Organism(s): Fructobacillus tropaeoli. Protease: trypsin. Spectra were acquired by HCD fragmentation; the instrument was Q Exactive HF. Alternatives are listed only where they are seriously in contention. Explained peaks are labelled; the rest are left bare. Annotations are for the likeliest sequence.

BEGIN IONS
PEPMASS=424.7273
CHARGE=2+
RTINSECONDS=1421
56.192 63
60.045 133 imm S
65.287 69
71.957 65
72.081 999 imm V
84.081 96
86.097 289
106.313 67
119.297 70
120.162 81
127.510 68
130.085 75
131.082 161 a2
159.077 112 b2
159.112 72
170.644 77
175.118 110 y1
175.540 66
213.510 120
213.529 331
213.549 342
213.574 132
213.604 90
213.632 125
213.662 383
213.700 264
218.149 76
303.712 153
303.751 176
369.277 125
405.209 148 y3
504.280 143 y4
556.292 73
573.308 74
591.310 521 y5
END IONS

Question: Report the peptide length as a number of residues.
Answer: 8 amino acid residues.

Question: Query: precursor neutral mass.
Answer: (m/z − 1.00728) × 2 = 847.440 Da.

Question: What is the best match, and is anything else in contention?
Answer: GTVSVTER
Confidence: 99%

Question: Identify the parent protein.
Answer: Glycine--tRNA ligase alpha subunit (glyQ, A0A3F3H1P4), residues 255 to 262.

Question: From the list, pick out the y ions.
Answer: y1, y3, y4 and y5.

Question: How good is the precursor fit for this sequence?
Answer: Error in ppm: +0.1 (calculated m/z 424.7272).

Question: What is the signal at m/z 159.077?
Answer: You are looking at b2 at m/z 159.077, which corresponds to the first 2 residues (GT), charge 1+.